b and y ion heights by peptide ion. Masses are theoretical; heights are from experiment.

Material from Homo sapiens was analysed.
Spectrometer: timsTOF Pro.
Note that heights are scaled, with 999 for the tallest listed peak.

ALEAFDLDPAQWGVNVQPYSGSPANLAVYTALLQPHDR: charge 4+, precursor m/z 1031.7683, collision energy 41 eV
314.171	629	b3
524.258	661	y4
532.277	574	b5
607.320	810	y10++
647.304	354	b6
760.388	936	b7
765.400	645	y6
875.415	401	b8
889.981	991	y16++
1050.569	338	y9
1135.582	999	y21++
1513.732	708	b14

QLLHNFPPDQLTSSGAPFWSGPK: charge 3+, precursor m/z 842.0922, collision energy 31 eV
301.187	308	y3
388.219	292	y4
409.713	372	y7++
425.732	503	b7++
492.293	388	b4
517.259	216	y10++
531.772	999	b9++
560.775	539	y11++
574.298	500	y5
595.801	536	b10++
606.336	104	b5
611.299	148	y12++
652.343	631	b11++
667.841	308	y13++
702.867	352	b12++
721.367	44	y6
731.870	304	y14++
746.383	663	b13++
753.404	320	b6
789.899	587	b14++
818.410	651	b15++
818.420	591	y7
837.910	208	y16++
850.457	224	b7
853.928	312	b16++
886.436	444	y17++
889.457	396	y8
946.478	727	y9
947.510	40	b8
1033.510	192	y10
1069.029	384	b19++
1120.542	428	y11
1190.595	168	b10
1221.590	308	y12
1303.679	84	b11
1334.674	40	y13
1404.727	220	b12

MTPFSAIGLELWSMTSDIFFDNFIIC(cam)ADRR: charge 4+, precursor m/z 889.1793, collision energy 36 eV
635.286	626	b6
748.370	261	b7
787.383	992	y12++
805.391	701	b8
843.925	500	y13++
901.438	581	y14++
918.475	418	b9
944.954	693	y15++
1047.518	574	b10
1060.998	999	y17++
1104.514	701	y18++
1160.602	679	b11
1197.554	574	y19++
1318.617	879	y21++
1433.713	157	b13

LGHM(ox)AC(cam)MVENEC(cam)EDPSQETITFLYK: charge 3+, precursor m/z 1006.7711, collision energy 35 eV
310.176	558	y2
423.260	717	y3
523.217	917	b9++
570.329	588	y4
580.238	405	b10++
644.760	359	b11++
663.851	699	y11++
671.376	482	y5
724.775	470	b12++
785.885	223	y13++
789.296	723	b13++
846.810	999	b14++
865.901	893	y14++
916.384	276	b8
930.422	594	y15++
1014.551	364	y8
1045.426	635	b9
1067.403	259	b18++
1117.927	200	b19++
1174.469	694	b20++
1229.641	359	y10
1326.694	294	y11
1355.069	482	b23++

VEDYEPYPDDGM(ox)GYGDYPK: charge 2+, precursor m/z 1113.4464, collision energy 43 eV
244.166	473	y2
344.145	999	b3
407.229	329	y3
507.209	826	b4
579.277	427	y5
636.251	485	b5
733.304	387	b6
799.362	681	y7
896.367	300	b7
1003.419	473	y9
1330.526	664	y12
1427.531	208	b12
1590.642	306	y14

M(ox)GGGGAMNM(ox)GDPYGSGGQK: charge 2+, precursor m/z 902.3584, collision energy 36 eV
319.107	619	b4
332.193	634	y3
389.214	690	y4
447.166	991	b6
476.246	389	y5
533.268	999	y6
692.249	721	b8
793.384	460	y8
839.284	349	b9
908.411	611	y9
1011.333	278	b11
1226.511	523	y12
1271.449	71	b13
1357.551	539	y13
1485.610	523	y15

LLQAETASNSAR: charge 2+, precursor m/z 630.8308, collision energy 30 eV
333.188	491	y3
355.234	788	b3
426.271	332	b4
447.231	560	y4
534.263	553	y5
555.314	411	b5
605.300	584	y6
656.361	114	b6
706.348	446	y7
727.398	294	b7
814.430	297	b8
835.390	864	y8
906.428	999	y9
1034.486	266	y10
1086.543	207	b11
1147.570	266	y11

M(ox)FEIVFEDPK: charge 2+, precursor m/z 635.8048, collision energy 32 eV
244.166	436	y2
295.111	281	b2
359.193	264	y3
424.154	999	b3
488.235	433	y4
537.238	327	b4
635.304	925	y5
636.306	682	b5
734.372	405	y6
783.375	176	b6
847.456	232	y7
976.499	190	y8
1123.567	32	y9

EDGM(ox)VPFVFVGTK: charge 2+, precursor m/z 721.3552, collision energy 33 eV
245.077	550	b2
302.098	500	b3
305.182	877	y3
404.250	438	y4
449.134	591	b4
548.202	178	b5
551.319	999	y5
650.387	581	y6
792.323	301	b7
797.456	275	y7
891.392	724	b8
894.508	897	y8
993.577	250	y9
1038.460	102	b9

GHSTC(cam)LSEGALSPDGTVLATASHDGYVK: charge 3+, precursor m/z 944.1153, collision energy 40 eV
383.167	454	b4
409.245	500	y3
500.711	431	b10++
524.757	562	y10++
557.253	227	b11++
581.293	488	y5
600.769	999	b12++
630.833	431	y12++
656.282	818	b6
718.352	284	y6
743.314	57	b7
805.384	238	y7
815.907	500	y16++
835.378	318	b17++
859.423	630	y17++
872.357	272	b8
876.421	437	y8
891.920	449	b18++
915.965	420	y18++
927.439	346	b19++
977.469	517	y9
1000.415	630	b10
1048.506	312	y10
1088.032	216	y22++
1144.574	460	y23++
1161.590	312	y11
1200.531	500	b12
1224.589	534	y24++
1260.658	125	y12